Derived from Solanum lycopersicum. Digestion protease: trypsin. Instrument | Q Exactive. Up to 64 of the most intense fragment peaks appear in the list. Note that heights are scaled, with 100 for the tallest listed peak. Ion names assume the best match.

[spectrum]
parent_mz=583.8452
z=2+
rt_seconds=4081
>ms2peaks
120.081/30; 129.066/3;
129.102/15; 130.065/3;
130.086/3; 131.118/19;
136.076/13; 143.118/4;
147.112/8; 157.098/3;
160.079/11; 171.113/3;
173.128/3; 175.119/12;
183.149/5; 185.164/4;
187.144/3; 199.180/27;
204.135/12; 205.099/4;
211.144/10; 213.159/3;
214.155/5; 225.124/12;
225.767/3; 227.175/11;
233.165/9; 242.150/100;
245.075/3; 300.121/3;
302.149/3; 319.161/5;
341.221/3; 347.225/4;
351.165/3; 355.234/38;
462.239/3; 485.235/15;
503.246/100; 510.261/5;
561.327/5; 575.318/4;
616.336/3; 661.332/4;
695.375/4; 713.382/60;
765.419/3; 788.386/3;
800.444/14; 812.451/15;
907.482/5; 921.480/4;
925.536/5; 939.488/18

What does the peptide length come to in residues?
Residue count: 11.

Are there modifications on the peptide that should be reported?
No, none to report.

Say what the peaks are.
129.10: y1-H2O
130.09: y1-NH3
147.11: y1
183.15: PL-CO internal
185.16: LV-CO internal
204.14: y2
211.14: PL internal
213.16: LV internal
214.16: a2
225.12: b2-NH3
242.15: b2
300.12: PSD internal
319.16: y3
355.23: b3
485.24: y5-H2O
503.25: y5
616.34: y6
695.38: y7-H2O
713.38: y7
812.45: y8
925.54: y9

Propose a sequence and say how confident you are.
IQLVPLPSDGK (99%)

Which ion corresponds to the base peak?
The identity of the m/z 503.246 peak is y5: the last 5 residues (PSDGK), charge 1+.

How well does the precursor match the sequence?
m/z calculated: 583.8426. Resulting error: +4.4 ppm.

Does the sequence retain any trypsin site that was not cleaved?
There are none.